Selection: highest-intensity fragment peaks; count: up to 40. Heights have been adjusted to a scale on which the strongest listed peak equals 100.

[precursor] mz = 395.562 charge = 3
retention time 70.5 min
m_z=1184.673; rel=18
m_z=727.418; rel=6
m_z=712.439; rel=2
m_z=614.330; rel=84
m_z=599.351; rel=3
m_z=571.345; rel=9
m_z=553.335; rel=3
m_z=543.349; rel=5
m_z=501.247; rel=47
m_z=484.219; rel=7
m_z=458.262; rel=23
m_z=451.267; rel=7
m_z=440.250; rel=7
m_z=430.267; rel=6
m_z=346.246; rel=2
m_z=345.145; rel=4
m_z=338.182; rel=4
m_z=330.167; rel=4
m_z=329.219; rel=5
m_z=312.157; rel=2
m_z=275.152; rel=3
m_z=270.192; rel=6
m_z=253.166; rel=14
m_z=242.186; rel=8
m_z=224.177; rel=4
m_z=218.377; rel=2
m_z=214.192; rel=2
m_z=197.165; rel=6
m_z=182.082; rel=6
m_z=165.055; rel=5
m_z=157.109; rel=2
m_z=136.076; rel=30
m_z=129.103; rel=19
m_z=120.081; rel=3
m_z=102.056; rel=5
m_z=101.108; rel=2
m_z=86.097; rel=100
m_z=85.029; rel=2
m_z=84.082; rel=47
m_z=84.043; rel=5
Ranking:
  KLSELLRYY - very strong
Elemental formula: C56H89N13O15
Matched intensity: 86%
Protein match: Heat shock protein HSP 90-alpha (HSP90AA1, P07900)
Precursor neutral mass: 1183.664 Da
Stretches of unproven order: K1-L2
Ion assignments: [(84.043, "immonium E-H2O"), (84.082, "immonium K-NH3"), (86.097, "immonium L/I"), (101.108, "a1"), (102.056, "immonium E"), (136.076, "immonium Y"), (182.082, "y1"), (214.192, "a2"), (224.177, "b2-H2O"), (242.186, "b2"), (270.192, "int(LR)"), (312.157, "int(LSE-H2O)"), (329.219, "b3"), (330.167, "int(LSE)"), (345.145, "y2"), (430.267, "a4"), (440.250, "b4-H2O"), (458.262, "b4"), (484.219, "y3-NH3"), (501.247, "y3"), (543.349, "a5"), (553.335, "b5-H2O"), (571.345, "b5"), (614.330, "y4"), (727.418, "y5"), (1184.673, "prec")]

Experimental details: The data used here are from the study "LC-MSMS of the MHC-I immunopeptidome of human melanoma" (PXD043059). The sample is from Homo sapiens. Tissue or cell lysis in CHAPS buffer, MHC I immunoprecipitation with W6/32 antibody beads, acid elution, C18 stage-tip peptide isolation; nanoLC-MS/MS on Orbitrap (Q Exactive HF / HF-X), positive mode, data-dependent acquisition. Conditions of this sample: extract: MHC class I immunoprecipitated peptides. No protease step here; the peptides were measured undigested.